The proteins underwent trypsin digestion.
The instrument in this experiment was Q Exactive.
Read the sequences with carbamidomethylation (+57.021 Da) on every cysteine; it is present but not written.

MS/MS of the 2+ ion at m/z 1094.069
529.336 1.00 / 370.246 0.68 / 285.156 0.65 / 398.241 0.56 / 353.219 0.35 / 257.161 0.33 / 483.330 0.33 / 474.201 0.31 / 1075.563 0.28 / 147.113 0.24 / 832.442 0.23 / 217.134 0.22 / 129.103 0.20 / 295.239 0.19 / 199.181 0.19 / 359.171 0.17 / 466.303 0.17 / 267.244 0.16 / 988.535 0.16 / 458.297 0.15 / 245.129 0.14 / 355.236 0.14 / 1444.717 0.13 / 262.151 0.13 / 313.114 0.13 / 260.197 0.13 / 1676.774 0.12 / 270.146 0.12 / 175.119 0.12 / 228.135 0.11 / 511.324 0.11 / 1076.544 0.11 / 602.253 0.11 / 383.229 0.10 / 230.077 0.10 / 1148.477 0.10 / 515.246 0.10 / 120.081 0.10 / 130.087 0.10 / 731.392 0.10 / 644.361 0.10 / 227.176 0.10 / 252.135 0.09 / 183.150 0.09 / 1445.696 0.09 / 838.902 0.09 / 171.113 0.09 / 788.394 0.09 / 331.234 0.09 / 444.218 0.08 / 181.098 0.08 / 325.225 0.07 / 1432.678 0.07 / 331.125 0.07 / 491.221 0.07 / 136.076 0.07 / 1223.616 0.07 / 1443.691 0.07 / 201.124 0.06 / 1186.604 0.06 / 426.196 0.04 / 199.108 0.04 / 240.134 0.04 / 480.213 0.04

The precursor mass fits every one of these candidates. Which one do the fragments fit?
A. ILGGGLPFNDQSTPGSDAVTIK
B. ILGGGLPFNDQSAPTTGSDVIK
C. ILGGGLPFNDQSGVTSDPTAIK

Answer: C
Matched b and y ion counts: 9 for A, 9 for B and 14 for C.

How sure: 99%
Fragment matches: y5 (529.336), a5 (370.246), int. LGGG (285.156), b5 (398.241), a6 (483.330), int. PFND (474.201), y11 (1075.563), y1 (147.113), y8 (832.442), y1-H2O (129.103), a2 (199.181), int. PFN (359.171), y10 (988.535), int. DQS-H2O (313.114), y2 (260.197), int. PTA (270.146), int. LGG (228.135), b6 (511.324), int. PFNDQ (602.253), int. PTAI (383.229), immonium F (120.081), y1-NH3 (130.087), y7 (731.392), y6 (644.361), b2 (227.176), int. PTA-H2O (252.135), y16(2+) (838.902), y3 (331.234), y14 (1432.678), int. DQS (331.125), y12-NH3 (1186.604)